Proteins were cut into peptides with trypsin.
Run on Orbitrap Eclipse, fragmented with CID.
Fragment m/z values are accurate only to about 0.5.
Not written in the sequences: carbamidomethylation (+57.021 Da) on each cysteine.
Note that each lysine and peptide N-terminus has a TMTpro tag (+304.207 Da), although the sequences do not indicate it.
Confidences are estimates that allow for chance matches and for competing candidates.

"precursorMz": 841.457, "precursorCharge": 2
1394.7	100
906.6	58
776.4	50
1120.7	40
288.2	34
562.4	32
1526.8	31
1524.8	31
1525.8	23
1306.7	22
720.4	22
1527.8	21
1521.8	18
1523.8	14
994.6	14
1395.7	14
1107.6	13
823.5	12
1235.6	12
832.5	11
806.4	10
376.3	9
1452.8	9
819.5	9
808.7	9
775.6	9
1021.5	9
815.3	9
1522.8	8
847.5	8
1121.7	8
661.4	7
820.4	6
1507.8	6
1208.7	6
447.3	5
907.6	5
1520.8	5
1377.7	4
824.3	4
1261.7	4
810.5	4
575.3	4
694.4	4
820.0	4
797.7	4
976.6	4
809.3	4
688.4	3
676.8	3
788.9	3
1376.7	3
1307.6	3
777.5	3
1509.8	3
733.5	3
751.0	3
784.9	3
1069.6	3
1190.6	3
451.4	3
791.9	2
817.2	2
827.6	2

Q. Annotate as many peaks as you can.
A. 288.2 y2; 575.3 y5; 688.4 y6; 906.6 y8; 1021.5 y9; 1120.7 y10; 1235.6 y11; 1306.7 y12; 376.3 b1; 447.3 b2; 562.4 b3; 661.4 b4; 776.4 b5; 847.5 b6; 994.6 b7; 1107.6 b8; 1208.7 b9; 1394.7 b11; 1507.8 b12; 976.6 b7-18; 1261.7 b10-18; 1376.7 b11-18; 1377.7 b11-17; 819.5 a6; 832.5 precursor-18^2+; 777.5 b5 iso1; 907.6 y8 iso1; 1121.7 y10 iso1; 1307.6 y12 iso1; 1395.7 b11 iso1

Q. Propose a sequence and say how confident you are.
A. AADVDAFLTADLR
Reliability: 0.99
Next best: n/a

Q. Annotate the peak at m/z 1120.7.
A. The peak at m/z 1120.7 belongs to y10, i.e. the last 10 residues (VDAFLTADLR), charge 1+.

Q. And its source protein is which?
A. GTP cyclohydrolase 1 type 2 homolog (KY5_2360c, A0A291Q753), residues 198 to 210.